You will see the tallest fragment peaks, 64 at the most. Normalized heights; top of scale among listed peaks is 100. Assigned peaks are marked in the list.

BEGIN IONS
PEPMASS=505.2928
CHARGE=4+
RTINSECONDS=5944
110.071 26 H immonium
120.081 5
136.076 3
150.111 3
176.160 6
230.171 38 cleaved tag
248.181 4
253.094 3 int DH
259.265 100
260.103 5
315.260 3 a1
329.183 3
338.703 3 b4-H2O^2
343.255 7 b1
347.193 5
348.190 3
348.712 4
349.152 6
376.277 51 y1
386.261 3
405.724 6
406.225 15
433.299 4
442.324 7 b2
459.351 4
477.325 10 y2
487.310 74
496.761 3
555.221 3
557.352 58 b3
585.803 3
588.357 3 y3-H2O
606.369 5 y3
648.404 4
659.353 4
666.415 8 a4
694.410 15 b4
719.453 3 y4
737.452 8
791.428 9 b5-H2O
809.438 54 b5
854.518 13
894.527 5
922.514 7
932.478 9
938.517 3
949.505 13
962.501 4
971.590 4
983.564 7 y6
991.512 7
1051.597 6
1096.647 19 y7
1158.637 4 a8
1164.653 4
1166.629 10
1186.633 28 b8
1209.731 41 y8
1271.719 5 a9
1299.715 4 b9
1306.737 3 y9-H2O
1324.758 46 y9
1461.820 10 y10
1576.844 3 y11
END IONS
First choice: [TMT6plex]-LVDHDIIEILETK[TMT6plex], carrying a sodium ion in place of a proton (+21.982 Da) at an undetermined site
Posterior probability: 0.90
Taxon: Bacillus subtilis; Precursor neutral mass: 2017.142 Da

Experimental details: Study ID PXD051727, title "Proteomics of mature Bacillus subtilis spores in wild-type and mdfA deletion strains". Organism of origin: Bacillus subtilis PY79. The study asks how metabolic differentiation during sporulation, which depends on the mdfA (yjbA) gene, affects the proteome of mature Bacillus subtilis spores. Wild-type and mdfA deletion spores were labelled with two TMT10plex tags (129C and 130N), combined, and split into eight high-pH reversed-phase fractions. The sample: strain: PY79; material: mature spores; extract: high pH reversed-phase peptide fraction; fraction: 3. Proteolysis was carried out with trypsin. Acquisition instrument: Orbitrap Fusion.